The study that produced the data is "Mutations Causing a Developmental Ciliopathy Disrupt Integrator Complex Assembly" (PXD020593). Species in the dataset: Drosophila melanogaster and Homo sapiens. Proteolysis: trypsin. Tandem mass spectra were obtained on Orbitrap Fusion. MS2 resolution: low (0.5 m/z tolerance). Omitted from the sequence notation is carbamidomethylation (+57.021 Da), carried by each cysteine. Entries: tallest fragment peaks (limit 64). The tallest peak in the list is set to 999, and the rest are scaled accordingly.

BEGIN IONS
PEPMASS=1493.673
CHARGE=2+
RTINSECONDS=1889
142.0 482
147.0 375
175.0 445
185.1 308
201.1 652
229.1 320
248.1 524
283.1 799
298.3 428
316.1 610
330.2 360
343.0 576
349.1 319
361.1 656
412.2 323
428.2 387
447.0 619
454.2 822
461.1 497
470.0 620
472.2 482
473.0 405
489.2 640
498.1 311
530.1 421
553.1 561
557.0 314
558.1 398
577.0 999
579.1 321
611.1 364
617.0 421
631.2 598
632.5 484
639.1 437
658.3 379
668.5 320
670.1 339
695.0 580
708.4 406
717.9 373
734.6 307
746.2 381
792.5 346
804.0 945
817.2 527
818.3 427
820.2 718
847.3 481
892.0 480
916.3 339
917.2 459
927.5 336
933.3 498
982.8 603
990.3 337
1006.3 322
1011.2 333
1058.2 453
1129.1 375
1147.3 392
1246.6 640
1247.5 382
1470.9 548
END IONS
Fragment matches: 147.0 [y1+]; 201.1 [a2+]; 229.1 [b2+]; 248.1 [y2+]; 330.2 [b3+]; 361.1 [y3+]; 489.2 [y4+]; 631.2 [y6+]; 746.2 [b7+]; 817.2 [b8+]
Matches:
  VETTEDAAAEETSNGVTSDFDWAAQLTK [90%]
PTMs: none
Formula: C126H192N32O52
Calculated mass: 2985.3363 Da
Explained intensity: 17%
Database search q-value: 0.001
Observed mass: 2985.331 Da